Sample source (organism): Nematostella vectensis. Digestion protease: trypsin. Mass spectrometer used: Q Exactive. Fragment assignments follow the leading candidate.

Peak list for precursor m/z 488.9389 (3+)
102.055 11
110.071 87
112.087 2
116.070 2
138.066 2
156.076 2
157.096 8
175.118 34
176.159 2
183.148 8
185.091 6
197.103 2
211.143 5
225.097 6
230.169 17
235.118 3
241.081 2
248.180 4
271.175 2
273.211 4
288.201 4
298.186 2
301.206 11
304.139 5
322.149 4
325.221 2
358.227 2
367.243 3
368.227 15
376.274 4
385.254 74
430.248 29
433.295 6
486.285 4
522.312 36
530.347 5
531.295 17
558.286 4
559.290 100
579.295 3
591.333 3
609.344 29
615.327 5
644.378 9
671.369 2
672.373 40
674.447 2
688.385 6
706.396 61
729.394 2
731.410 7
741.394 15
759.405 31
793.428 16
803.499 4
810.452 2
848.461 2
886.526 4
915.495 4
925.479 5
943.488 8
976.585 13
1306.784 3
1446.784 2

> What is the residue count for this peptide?
The peptide has 11 residues.

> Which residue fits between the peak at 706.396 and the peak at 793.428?
The separation is 87.032, consistent with serine (S) at residue mass 87.032.

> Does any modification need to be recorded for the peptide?
Yes (a TMT 6/10/11-plex tag on the N-terminus).

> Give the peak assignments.
175.118,y1 +R
288.201,y2 +I
385.254,y3 +P
522.312,y4 +H
609.344,y5 +S
706.396,y6 +P
793.428,y7 +S
301.206,b1 +[TMT6plex]-A
430.248,b2 +E
559.290,b3 +E
672.373,b4 +L
759.405,b5 +S
943.488,b7 +PS
271.175,y2-17
367.243,y3-18
368.227,y3-17
591.333,y5-18
688.385,y6-18
741.394,b5-18
925.479,b7-18
273.211,a1
531.295,a3
644.378,a4
731.410,a5
915.495,a7
157.096,internal SP-28
183.148,internal PI-28
185.091,internal SP
197.103,internal SH-28
211.143,internal PI
225.097,internal SH
235.118,internal HP
304.139,internal PSH-18
322.149,internal PSH
102.055,immonium E
110.071,immonium H
112.087,immonium R-17
230.169,tag ion

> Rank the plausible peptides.
[TMT6plex]-AEELSPSHPIR
Estimated probability: 99%

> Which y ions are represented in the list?
y1, y2, y3, y4, y5, y6 and y7.

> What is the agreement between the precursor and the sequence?
The error is +0.9 ppm relative to the theoretical m/z of 488.9385.

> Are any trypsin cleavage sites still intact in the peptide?
No, none.

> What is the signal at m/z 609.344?
Peak at m/z 609.344, assigned y5: the last 5 residues (SHPIR), charge 1+.